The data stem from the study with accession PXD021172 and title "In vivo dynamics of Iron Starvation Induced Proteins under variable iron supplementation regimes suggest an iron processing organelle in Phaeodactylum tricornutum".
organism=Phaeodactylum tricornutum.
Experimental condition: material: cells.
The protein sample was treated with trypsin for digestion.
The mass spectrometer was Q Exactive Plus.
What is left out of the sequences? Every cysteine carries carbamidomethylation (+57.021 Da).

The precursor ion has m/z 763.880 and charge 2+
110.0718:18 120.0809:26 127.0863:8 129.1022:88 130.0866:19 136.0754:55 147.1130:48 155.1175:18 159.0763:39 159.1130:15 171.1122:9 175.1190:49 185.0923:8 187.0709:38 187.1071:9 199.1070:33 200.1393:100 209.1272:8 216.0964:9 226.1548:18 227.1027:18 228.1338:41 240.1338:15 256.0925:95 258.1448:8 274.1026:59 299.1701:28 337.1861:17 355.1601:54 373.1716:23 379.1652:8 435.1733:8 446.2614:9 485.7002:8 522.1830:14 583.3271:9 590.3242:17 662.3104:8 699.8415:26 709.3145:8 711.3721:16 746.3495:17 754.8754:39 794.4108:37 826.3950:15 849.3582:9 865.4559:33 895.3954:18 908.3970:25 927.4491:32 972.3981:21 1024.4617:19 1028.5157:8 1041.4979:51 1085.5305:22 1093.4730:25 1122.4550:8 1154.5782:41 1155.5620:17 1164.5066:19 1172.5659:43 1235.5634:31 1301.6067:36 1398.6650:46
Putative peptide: KPESGYAGFGSGTLR
Probability: 0.90
Mods: none
Elemental formula: C67H103N19O22
Explained intensity: 37%
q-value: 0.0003
From protein: RanBD1 domain-containing protein (PTTT1_LOCUS38905, A0A8J9T9P6)
Taxon: Phaeodactylum tricornutum
Explained peaks:
* 175.12 = y1+
* 590.32 = y6+
* 794.41 = y8+
* 865.46 = y9+
* 1028.52 = y10+
* 1085.53 = y11+
* 1172.57 = y12+
* 1301.61 = y13+
* 1398.67 = y14+
* 699.84 = y14++
* 226.15 = b2+
* 662.31 = b6+
* 209.13 = b2-NH3+
* 337.19 = b3-H2O+
* 754.88 = parent-H2O++
* 256.09 = int ESG-H2O
* 274.10 = int ESG
* 120.08 = immonium F
* 136.08 = immonium Y